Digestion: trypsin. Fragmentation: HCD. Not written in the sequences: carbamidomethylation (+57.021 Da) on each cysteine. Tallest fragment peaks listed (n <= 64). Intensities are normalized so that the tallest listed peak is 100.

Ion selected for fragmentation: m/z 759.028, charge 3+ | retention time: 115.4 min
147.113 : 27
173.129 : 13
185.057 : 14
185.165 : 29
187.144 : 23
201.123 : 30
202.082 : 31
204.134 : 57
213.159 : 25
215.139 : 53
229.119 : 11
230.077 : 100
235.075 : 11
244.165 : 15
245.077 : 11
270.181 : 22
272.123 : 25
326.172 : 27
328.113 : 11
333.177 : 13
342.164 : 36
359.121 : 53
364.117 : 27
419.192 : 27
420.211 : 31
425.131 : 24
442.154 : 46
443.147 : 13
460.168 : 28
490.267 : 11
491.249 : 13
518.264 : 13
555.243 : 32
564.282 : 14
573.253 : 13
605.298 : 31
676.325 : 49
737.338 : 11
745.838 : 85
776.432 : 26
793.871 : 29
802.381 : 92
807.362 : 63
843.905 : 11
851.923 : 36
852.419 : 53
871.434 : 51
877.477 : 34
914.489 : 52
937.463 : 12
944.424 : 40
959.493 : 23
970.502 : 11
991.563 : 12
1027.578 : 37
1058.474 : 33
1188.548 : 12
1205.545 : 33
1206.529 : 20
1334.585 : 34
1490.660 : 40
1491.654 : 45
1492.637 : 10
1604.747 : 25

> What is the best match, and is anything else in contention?
NDETLVLGVEFNHMANASEGK
Est. probability: 0.99

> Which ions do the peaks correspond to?
y1	147.113
y2	204.134
y3	333.177
y4	420.211
y5	491.249
y6	605.298
y7	676.325
y8	807.362
y9	944.424
y10	1058.474
y11	1205.545
y12	1334.585
y14	1490.660
y14++	745.838
y15++	802.381
y16++	851.923
b2	230.077
b3	359.121
b4	460.168
b5	573.253
y14-NH3++	737.338
y15-NH3++	793.871
b4-H2O	442.154
b4-NH3	443.147
b5-H2O	555.243
a2	202.082
int LV-CO	185.165
int TL-CO	187.144
int VE-CO	201.123
int LV	213.159
int TL	215.139
int VE	229.119
int DE	245.077
int VLG	270.181
y16++ isotope	852.419
y14 isotope	1491.654

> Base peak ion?
m/z 230.077 is b2: the first 2 residues (ND), charge 1+.

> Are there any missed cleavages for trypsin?
It has none.

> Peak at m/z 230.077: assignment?
The ion observed at m/z 230.077 is b2. It represents the first 2 residues (ND), charge 1+.